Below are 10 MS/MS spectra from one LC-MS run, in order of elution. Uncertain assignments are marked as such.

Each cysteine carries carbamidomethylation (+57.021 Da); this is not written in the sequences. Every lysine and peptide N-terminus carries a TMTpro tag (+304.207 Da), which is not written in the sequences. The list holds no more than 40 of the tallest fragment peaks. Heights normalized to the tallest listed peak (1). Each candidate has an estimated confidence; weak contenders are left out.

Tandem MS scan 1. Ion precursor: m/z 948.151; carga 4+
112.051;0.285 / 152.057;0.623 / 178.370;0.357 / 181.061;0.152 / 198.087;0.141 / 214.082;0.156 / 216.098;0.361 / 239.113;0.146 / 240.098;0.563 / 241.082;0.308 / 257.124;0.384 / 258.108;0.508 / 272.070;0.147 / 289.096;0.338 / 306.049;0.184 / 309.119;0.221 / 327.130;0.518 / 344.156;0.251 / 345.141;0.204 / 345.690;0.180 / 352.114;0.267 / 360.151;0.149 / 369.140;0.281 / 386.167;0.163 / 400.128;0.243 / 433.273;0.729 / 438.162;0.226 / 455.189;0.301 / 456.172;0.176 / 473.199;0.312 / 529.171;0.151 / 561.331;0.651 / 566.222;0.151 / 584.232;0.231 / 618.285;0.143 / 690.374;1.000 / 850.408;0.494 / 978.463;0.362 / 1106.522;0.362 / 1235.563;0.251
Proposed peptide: QQECQQESQQECQQESQQESQQESQQGSS
Probability: 90%
Could also be: none
Elemental formula: C138[13C]7H230N46[15N]2O67S2
Share of listed intensity explained: 43%
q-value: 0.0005
Taxon: Mus musculus
Residues the ladder does not order: S8-S29
Assignments: 327.130 = int. QES-H2O, 344.156 = int. SQQ, 345.141 = int. QES, 360.151 = y4-H2O+, 386.167 = int. QQE, 433.273 = b1+, 473.199 = int. QQES, 561.331 = b2+, 690.374 = b3+, 850.408 = b4+, 978.463 = b5+, 1106.522 = b6+, 1235.563 = b7+

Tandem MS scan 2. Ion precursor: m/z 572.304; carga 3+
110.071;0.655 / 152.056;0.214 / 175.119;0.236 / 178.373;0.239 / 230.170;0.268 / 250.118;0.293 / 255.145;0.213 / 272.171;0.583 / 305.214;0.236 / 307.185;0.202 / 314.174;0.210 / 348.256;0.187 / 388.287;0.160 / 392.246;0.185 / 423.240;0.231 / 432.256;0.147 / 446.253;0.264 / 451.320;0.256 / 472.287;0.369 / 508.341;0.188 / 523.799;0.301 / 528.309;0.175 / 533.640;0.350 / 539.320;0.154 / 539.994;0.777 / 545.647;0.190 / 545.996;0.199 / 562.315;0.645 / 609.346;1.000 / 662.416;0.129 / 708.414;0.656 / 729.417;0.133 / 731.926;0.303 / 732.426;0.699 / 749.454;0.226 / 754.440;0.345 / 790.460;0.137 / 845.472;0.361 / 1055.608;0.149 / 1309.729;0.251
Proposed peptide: SST(ph)PLHVHTVPR
Probability: 75%
Could also be: SS(ph)TPLHVHTVPR 20%
Taxon: Mus musculus
Assignments under the best match: 110.071 = H immonium, 175.119 = y1+, 255.145 = y2-NH3+, 272.171 = y2+, 305.214 = cleaved tag, 392.246 = b1+, 423.240 = y7++, 472.287 = y4+, 528.309 = y9++, 562.315 = b3-H3PO4+, 609.346 = y5+, 708.414 = y6+, 845.472 = y7+, 1055.608 = y9+

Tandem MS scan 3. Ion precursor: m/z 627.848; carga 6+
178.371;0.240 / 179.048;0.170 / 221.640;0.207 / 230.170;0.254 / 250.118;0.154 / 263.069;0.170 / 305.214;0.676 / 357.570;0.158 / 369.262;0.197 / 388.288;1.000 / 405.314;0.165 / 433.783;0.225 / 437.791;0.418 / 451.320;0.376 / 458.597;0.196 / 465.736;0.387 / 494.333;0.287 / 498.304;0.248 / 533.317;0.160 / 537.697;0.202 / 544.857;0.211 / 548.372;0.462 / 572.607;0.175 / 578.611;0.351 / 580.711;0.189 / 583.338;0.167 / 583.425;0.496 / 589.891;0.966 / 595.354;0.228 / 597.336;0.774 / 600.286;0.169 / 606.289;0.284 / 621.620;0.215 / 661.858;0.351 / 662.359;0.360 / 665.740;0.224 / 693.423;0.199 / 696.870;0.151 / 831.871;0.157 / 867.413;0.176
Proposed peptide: HKLTLS(ph)DGES(ph)GEEKPTKPK
Probability: 85%
Could also be: HKLTLS(ph)DGESGEEKPT(ph)KPK 10%
Elemental formula: C129[13C]35H276N30[15N]10O53P2
Share of listed intensity explained: 34%
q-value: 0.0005
Taxon: Mus musculus
Residues the ladder does not order: L5-E12, P15-K17
Assignments under the best match: 221.640 = b1++, 305.214 = cleaved tag, 437.791 = b2++, 451.320 = y1+, 494.333 = b3++, 537.697 = y6+++, 544.857 = b4++, 548.372 = y2+, 580.711 = y7+++, 589.891 = y5++, 693.423 = b7-H3PO4++

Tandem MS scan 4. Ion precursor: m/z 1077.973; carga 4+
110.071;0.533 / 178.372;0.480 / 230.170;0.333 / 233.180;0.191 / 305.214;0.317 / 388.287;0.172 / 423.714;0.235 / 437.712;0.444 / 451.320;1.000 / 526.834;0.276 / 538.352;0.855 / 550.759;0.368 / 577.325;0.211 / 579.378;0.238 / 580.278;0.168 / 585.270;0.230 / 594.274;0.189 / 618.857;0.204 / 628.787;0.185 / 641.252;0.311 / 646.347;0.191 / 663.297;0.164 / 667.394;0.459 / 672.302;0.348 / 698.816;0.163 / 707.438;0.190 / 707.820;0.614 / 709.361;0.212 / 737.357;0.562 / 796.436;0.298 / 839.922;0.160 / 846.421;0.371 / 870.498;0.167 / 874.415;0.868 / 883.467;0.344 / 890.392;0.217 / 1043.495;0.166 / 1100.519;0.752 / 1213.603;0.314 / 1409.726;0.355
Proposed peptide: SQGCHPES(ph)SSAPSS(ph)PDALHTDTADPVLGCSEESK
Probability: 30%
Could also be: SQGCHPESS(ph)SAPSS(ph)PDALHTDTADPVLGCSEESK 25%; SQGCHPESSS(ph)APSS(ph)PDALHTDTADPVLGCSEESK 10%; SQGCHPES(ph)SSAPS(ph)SPDALHTDTADPVLGCSEESK 5%
Assignments under the best match: 110.071 = H immonium, 305.214 = cleaved tag, 437.712 = b5++, 451.320 = y1+, 538.352 = y2+, 550.759 = b7++, 577.325 = b3+, 585.270 = b8-H3PO4++, 628.787 = b9-H3PO4++, 667.394 = y3+, 672.302 = b10-H3PO4++, 707.820 = b11-H3PO4++, 709.361 = a4+, 737.357 = b4+, 796.436 = y4+, 839.922 = y13-H2O++, 846.421 = a5+, 874.415 = b5+, 883.467 = y5+, 1043.495 = y6+, 1100.519 = b7+, 1213.603 = y8+, 1409.726 = y10+

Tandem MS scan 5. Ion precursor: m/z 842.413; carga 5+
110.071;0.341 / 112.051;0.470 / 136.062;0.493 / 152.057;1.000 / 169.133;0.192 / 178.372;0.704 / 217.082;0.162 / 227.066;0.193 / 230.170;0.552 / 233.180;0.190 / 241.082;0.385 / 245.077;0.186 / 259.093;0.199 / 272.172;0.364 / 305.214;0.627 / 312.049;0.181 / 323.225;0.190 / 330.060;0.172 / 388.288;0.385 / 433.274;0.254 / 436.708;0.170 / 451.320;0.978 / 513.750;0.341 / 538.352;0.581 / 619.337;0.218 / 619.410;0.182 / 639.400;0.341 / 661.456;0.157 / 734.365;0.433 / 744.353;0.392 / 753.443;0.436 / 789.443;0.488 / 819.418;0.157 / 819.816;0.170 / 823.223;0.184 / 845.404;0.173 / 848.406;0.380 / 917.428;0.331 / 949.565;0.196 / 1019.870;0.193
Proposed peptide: QGEDNS(ph)HTQDTEDLEKDTREELPVNTSK
Probability: 70%
Could also be: QGEDNSHT(ph)QDTEDLEKDTREELPVNTSK 10%; QGEDNSHTQDT(ph)EDLEKDTREELPVNTSK 5%
Taxon: Mus musculus
Assignments under the best match: 110.071 = H immonium, 305.214 = cleaved tag, 433.274 = b1+, 451.320 = y1+, 538.352 = y2+, 619.337 = b3+, 639.400 = y3+, 734.365 = b4+, 753.443 = y4+, 789.443 = y11++, 848.406 = b5+, 917.428 = b6-H3PO4+, 949.565 = y6+

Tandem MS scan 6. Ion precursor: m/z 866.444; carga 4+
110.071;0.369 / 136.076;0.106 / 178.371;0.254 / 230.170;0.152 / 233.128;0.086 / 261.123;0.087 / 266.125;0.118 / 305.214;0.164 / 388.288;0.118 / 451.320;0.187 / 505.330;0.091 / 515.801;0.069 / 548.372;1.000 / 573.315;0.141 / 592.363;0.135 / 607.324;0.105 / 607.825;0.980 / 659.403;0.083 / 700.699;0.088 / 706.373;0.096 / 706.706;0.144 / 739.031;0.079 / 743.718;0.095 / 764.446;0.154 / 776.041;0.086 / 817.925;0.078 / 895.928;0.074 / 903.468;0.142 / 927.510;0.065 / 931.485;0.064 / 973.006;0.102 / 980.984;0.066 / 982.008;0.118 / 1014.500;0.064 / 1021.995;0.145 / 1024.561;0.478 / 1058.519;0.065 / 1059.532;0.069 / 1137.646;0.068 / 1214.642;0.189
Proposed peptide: SLSPQGRDS(ph)PPPEGLGTHQLPYSEPK
Probability: 99%
Could also be: none
Elemental formula: C137[13C]14H239N36[15N]4O50P
Share of listed intensity explained: 75%
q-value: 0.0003
Taxon: Mus musculus
Residues the ladder does not order: S1-L2, P4-R7, S9-Q19, S23-E24
Assignments: 110.071 = H immonium, 136.076 = Y immonium, 233.128 = int. PY-CO, 261.123 = int. PY, 266.125 = int. HQ, 305.214 = cleaved tag, 451.320 = y1+, 505.330 = b2+, 515.801 = b7++, 548.372 = y2+, 573.315 = b8++, 592.363 = b3+, 607.825 = b9-H3PO4++, 659.403 = y3-H2O+, 764.446 = y4+, 776.041 = b19+++, 817.925 = b13-H3PO4++, 927.510 = y5+, 931.485 = b16-H3PO4++, 982.008 = b17-H3PO4++, 1021.995 = b17-H2O++, 1024.561 = y6+, 1137.646 = y7+, 1214.642 = b9-H3PO4+

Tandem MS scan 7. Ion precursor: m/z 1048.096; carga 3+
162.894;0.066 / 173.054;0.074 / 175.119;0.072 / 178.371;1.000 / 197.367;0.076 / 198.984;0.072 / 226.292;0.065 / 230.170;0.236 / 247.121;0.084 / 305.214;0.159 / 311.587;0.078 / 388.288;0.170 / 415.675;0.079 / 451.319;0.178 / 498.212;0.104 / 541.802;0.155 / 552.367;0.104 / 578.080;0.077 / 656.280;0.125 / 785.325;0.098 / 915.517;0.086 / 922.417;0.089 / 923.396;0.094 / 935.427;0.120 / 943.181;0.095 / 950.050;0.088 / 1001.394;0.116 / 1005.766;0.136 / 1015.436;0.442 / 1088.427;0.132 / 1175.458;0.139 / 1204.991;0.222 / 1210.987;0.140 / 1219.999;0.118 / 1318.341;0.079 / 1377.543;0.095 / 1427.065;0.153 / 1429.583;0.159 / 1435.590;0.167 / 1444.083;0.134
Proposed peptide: WDS(ph)SSRDEVSMTAMSSSEEASCYR
Probability: 20%
Could also be: WDSSS(ph)RDEVSMTAMSSSEEASCYR 20%; WDSSSRDEVS(ph)MTAMSSSEEASCYR 20%; WDSS(ph)SRDEVSMTAMSSSEEASCYR 20%
Assignments under the best match: 175.119 = y1+, 305.214 = cleaved tag, 498.212 = y3+, 656.280 = y5+, 785.325 = y6+, 935.427 = b14-H3PO4++, 1001.394 = y8+, 1015.436 = p-H3PO4+++, 1088.427 = y9+, 1175.458 = y10+, 1219.999 = y22-H3PO4++, 1377.543 = y12+, 1429.583 = b9-NH3+, 1435.590 = b23-H3PO4++

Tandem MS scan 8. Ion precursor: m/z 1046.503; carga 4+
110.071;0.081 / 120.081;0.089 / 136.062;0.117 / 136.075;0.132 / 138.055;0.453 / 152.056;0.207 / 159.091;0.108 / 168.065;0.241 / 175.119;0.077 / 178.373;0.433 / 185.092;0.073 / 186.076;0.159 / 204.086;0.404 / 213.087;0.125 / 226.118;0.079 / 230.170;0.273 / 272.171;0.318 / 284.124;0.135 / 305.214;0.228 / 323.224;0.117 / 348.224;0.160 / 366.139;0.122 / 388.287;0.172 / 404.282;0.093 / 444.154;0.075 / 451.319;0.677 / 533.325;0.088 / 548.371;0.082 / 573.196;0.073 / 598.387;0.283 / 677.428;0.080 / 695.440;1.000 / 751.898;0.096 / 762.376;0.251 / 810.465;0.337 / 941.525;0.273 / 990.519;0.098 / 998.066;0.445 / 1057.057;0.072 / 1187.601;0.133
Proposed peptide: MQES(ph)PKLSQQSYNFDPDACEESLDPFK
Probability: 85%
Could also be: none
Elemental formula: C161[13C]21H280N37[15N]6O62PS2
Share of listed intensity explained: 44%
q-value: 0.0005
Taxon: Mus musculus
Residues the ladder does not order: M1-L7, S8-L23
Assignments: 120.081 = F immonium, 136.075 = Y immonium, 284.124 = int. PDA, 305.214 = cleaved tag, 348.224 = y3++, 444.154 = int. PDAC, 451.319 = y1+, 573.196 = int. PDACE, 598.387 = y2+, 677.428 = y3-H2O+, 695.440 = y3+, 751.898 = b7++, 762.376 = b4-H3PO4+, 810.465 = y4+, 1187.601 = b15-H3PO4++

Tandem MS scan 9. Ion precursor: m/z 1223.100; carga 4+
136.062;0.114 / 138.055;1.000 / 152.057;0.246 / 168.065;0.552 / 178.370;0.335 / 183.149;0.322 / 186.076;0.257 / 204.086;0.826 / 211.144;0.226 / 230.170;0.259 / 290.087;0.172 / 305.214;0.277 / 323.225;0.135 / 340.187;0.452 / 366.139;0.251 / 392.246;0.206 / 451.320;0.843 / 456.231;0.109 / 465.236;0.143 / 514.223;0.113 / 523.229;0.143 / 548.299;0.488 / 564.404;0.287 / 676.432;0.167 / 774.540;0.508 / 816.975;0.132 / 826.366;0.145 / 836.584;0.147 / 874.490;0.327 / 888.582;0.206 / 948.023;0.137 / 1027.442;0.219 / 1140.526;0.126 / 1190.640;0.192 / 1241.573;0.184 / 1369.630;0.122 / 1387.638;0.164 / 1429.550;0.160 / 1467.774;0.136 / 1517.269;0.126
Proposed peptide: SSS(ph)PT(ph)NSLTQPIEMPTLSSSPTEERPTVGPGQQDNPLLK
Probability: 35%
Could also be: SSS(ph)PTNS(ph)LTQPIEMPTLSSSPTEERPTVGPGQQDNPLLK 30%; SS(ph)SPT(ph)NSLTQPIEMPTLSSSPTEERPTVGPGQQDNPLLK 10%; SS(ph)SPTNS(ph)LTQPIEMPTLSSSPTEERPTVGPGQQDNPLLK 5%
Taxon: Mus musculus
Assignments under the best match: 305.214 = cleaved tag, 340.187 = int. PIE, 392.246 = b1+, 451.320 = y1+, 548.299 = b3-H3PO4+, 564.404 = y2+, 774.540 = y4+, 826.366 = b5-H3PO4+, 888.582 = y5+, 1027.442 = b7-H3PO4+, 1140.526 = b8-H3PO4+, 1190.640 = y19++, 1241.573 = b9-H3PO4+, 1369.630 = b10-H3PO4+, 1467.774 = y25-H2O++

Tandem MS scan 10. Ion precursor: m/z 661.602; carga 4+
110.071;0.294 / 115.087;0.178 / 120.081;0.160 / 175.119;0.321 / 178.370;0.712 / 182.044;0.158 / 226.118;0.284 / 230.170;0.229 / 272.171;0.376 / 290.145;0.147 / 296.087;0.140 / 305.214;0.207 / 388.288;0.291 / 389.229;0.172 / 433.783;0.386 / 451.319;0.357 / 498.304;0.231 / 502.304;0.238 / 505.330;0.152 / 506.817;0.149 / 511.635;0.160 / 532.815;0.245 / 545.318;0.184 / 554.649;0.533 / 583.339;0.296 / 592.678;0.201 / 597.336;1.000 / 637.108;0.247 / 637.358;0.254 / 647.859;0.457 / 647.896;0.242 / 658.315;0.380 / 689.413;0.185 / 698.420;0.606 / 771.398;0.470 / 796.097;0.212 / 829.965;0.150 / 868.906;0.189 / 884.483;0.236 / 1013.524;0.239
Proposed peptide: SLLEDKTHEILGS(ph)LEDR
Probability: 99%
Could also be: none
Elemental formula: C99[13C]14H190N25[15N]4O40P
Share of listed intensity explained: 40%
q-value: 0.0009
Taxon: Mus musculus
Residues the ladder does not order: S1-L2, L3-K6, I10-E15
Assignments: 110.071 = H immonium, 175.119 = y1+, 290.145 = y2+, 305.214 = cleaved tag, 505.330 = b2+, 511.635 = b8+++, 554.649 = b9+++, 637.108 = p-H3PO4++++, 637.358 = p-H3PO4++++ iso1, 647.896 = b6++, 658.315 = y6-H3PO4+, 689.413 = b7-H2O++, 698.420 = b7++, 771.398 = y7-H3PO4+, 884.483 = y8-H3PO4+, 1013.524 = y9-H3PO4+

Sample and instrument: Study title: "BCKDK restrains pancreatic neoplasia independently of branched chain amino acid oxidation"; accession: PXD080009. The specimen is from Mus musculus. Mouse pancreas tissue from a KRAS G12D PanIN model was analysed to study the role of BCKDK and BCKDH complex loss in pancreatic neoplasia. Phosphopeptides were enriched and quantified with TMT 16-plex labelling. Experimental condition: material: pancreas tissue; extract: phosphopeptide enrichment (Fe-NTA). Digestion protease: trypsin. Instrument = Orbitrap Fusion Lumos; fragmentation = HCD.